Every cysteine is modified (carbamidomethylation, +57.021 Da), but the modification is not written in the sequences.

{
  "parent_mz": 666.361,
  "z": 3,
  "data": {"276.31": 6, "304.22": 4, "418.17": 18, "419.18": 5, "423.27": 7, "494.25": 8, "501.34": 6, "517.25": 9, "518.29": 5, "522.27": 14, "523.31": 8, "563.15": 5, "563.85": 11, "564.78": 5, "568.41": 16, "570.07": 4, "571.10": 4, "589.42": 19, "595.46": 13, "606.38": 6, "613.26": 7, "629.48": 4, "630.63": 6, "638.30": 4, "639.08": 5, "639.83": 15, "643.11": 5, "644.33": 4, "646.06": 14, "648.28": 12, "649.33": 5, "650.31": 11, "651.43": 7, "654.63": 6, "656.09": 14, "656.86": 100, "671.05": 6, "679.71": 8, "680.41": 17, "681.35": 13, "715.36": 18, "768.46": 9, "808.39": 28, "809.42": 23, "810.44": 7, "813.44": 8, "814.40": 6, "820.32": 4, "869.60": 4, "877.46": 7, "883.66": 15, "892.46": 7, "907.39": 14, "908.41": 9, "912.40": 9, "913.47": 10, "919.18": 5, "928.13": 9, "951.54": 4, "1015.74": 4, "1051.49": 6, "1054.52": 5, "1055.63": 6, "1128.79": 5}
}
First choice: unassigned
Precursor neutral mass: 1996.061 Da

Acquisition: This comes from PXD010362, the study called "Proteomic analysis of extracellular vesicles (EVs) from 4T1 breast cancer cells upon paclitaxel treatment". Origin (species): Mus musculus. Experimental condition: strain: 4T1; material: extracellular vesicles; treatment: vehicle (cremophor); time: 72 h; medium: EV-depleted medium with 5% FBS. The mass spectrometer used for acquisition was LTQ Orbitrap Elite. Expect fragment mass errors of up to 0.5 m/z.